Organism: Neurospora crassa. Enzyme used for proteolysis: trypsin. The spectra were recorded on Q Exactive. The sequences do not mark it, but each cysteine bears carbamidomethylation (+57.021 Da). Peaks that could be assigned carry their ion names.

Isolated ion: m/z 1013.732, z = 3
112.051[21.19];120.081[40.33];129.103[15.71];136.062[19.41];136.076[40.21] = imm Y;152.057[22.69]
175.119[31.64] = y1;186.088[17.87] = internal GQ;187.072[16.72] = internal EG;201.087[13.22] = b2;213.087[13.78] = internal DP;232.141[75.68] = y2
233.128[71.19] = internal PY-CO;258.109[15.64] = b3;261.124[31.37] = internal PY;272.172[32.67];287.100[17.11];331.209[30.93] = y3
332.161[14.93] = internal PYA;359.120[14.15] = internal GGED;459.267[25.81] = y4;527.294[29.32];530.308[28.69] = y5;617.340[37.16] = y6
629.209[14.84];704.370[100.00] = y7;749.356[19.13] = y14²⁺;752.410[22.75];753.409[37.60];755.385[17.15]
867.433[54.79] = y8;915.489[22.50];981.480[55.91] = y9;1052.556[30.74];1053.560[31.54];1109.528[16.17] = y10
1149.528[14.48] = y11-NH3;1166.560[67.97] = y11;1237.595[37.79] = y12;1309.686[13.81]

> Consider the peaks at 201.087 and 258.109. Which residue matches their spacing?
Gap of 57.022 observed, consistent with residue mass 57.021 for glycine (G).

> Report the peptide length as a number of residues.
It contains 29 residues.

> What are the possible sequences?
1. AEGEADS(ph)EEDAGGEDPYAGQNYSSAQVGR [0.98]

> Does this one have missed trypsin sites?
There are none.

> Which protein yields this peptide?
Heat-shock transcription factor-1 (hsf-1, Q7SBY0), residues 270 to 298.

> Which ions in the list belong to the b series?
b2 and b3.

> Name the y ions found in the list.
y1, y2, y3, y4, y5, y6, y7, y8, y9, y10, y11, y12 and y14.